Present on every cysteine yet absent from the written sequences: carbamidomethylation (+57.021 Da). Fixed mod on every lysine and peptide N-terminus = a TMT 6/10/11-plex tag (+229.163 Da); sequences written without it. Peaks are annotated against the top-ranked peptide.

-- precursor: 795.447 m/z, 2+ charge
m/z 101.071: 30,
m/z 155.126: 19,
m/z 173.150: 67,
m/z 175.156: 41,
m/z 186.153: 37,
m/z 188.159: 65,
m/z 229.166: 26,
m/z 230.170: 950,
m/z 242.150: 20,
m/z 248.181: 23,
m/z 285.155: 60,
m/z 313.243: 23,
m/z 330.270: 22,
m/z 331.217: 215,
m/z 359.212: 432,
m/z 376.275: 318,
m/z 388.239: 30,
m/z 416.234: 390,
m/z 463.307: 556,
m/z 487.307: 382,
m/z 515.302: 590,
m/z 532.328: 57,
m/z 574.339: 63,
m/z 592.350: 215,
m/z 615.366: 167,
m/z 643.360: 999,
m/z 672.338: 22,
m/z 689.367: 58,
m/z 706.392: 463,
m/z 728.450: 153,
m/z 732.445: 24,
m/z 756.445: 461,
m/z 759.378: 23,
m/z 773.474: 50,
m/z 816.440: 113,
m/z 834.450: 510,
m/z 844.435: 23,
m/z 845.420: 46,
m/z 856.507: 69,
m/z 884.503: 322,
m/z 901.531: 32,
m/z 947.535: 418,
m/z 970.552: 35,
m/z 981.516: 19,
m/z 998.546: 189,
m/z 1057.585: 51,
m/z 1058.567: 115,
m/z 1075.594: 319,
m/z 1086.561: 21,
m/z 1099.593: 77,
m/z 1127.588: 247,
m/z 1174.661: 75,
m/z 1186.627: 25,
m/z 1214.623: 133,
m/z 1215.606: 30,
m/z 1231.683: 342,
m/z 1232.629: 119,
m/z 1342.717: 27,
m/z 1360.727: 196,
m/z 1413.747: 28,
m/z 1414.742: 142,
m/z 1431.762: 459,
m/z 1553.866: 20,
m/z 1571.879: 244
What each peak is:
376.275	y(1)
463.307	y(2)
592.350	y(3)
706.392	y(4)
834.450	y(5)
947.535	y(6)
1075.594	y(7)
1174.661	y(8)
1231.683	y(9)
359.212	b(1)
416.234	b(2)
515.302	b(3)
643.360	b(4)
756.445	b(5)
884.503	b(6)
998.546	b(7)
1127.588	b(8)
1214.623	b(9)
574.339	y(3)-H2O
689.367	y(4)-NH3
816.440	y(5)-H2O
1057.585	y(7)-H2O
1058.567	y(7)-NH3
981.516	b(7)-NH3
331.217	a(1)
388.239	a(2)
487.307	a(3)
615.366	a(4)
728.450	a(5)
856.507	a(6)
970.552	a(7)
1099.593	a(8)
1186.627	a(9)
242.150	int(QI)
285.155	int(GVQ)
101.071	imm Q
230.170	whole tag
Top candidate: EGVQIQNESK [99%]
Modified residues: only the fixed ones
Calculated mass: 1588.8826 Da
Intensity explained: 84%
From protein: Protein translocase subunit SecA 1 (secA1, Q99VM2)
Position in protein: 347-356
Organism: Staphylococcus aureus

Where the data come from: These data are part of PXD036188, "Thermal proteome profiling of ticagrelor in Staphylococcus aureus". The sample was sourced from Staphylococcus aureus. Recorded for this sample: tmt mix: ticagrelor doses and temperatures (2D thermal proteome profiling). Cleaved with trypsin. The mass spectrometer was Q Exactive.